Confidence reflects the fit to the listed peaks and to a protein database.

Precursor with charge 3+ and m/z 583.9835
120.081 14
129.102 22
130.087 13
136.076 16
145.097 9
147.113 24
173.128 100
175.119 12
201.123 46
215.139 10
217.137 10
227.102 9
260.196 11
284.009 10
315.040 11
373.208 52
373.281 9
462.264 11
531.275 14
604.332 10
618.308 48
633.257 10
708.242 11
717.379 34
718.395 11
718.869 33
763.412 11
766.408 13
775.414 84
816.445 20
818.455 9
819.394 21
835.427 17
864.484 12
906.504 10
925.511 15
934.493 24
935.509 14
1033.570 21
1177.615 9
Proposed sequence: SLLSDRYVVVSGTPEK
Match confidence: 0.99
Alternative assignments: nothing close
Formula: C77H128N20O26 | Calculated monoisotopic mass: 1748.9309 Da | Precursor mass error: -1.3 ppm | Explained intensity: 72% | Organism: Homo sapiens | Observed mass: 1748.929 Da | Order not fixed by the main ion series: S1-L2, S4-Y7, G12-T13, P14-E15
Peak annotations: y1-H2O at 129.102, y1-NH3 at 130.087, Imm-Y at 136.076, y1 at 147.113, a2 at 173.128, b2 at 201.123, PE internal at 227.102, y3 at 373.208, y5 at 531.275, y6 at 618.308, y7 at 717.379, y13(2+) at 718.869, y14-H2O(2+) at 766.408, y14(2+) at 775.414, y8 at 816.445, b7 at 835.427, a8 at 906.504, b8 at 934.493, b9 at 1033.570

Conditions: Sampled organism(s): Homo sapiens. Fragmentation was done with HCD.